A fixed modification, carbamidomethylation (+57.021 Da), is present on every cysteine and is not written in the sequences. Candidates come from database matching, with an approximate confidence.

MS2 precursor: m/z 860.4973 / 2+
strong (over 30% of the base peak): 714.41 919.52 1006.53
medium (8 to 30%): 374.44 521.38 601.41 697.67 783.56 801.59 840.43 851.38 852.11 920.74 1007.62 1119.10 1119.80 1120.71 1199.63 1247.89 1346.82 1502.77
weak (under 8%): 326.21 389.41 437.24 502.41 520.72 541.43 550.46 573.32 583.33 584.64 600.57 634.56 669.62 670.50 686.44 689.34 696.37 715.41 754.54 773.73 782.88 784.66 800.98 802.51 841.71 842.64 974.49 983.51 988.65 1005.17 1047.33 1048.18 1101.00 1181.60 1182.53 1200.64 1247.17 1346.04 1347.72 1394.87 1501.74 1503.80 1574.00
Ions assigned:
* 374.44 = y4
* 521.38 = y5 +F
* 634.56 = y6 +I
* 919.52 = y9 +GPM
* 1006.53 = y10 +S
* 1119.80 = y11 +L
* 1247.89 = y12 +Q
* 1394.87 = y13 +F
* 754.54 = y14(2+) +L
* 326.21 = b3 +VLL
* 601.41 = b5 +FQ
* 714.41 = b6 +L
* 801.59 = b7 +S
* 1199.63 = b11
* 1346.82 = b12 +F
* 1502.77 = b14 +GV
* 1574.00 = b15 +A
* 988.65 = y10-H2O
* 583.33 = b5-H2O
* 696.37 = b6-H2O
* 697.67 = b6-NH3
* 783.56 = b7-H2O
* 840.43 = b8-H2O
* 1181.60 = b11-H2O
* 573.32 = a5
* 686.44 = a6
* 851.38 = precursor-H2O(2+)
* 715.41 = b6 13C
* 802.51 = b7 13C
* 1007.62 = y10 13C
* 1120.71 = y11 13C
* 1182.53 = b11-H2O 13C
* 1200.64 = b11 13C
* 1347.72 = b12 13C
* 1503.80 = b14 13C
Interpretation: VLLFQLSGPMIFGVAK [99%]
Modifications: none
Molecular formula: C83H134N18O19S
Precursor mass error: +0.4 ppm
Explained intensity: 76%
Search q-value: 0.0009
Source protein: Bicarbonate transporter BicA (bicA, Q14SY0)
Residues: 446-461
Residues whose order the peaks leave open: V1-L2, G8-M10, G13-V14

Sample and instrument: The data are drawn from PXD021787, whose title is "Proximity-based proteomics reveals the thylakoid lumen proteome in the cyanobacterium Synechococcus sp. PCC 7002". The study covers Synechococcus sp. and Picosynechococcus sp. PCC 7002. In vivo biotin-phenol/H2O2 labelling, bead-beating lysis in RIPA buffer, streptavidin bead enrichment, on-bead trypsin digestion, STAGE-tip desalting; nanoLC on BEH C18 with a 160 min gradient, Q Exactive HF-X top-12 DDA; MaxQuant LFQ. Sample details: strain: PCC 7002; material: cells; medium: A+ medium, 37 °C, continuous light; treatment: biotin-phenol 2.5 mM 30 min then H2O2 10 mM 1 min (APEX2 labelling); extract: streptavidin enrichment of biotinylated proteins, on-bead trypsin digest. Cleaved with trypsin. Spectrometer: Q Exactive HF-X. Fragments were measured at unit resolution, so match them within 0.5 m/z.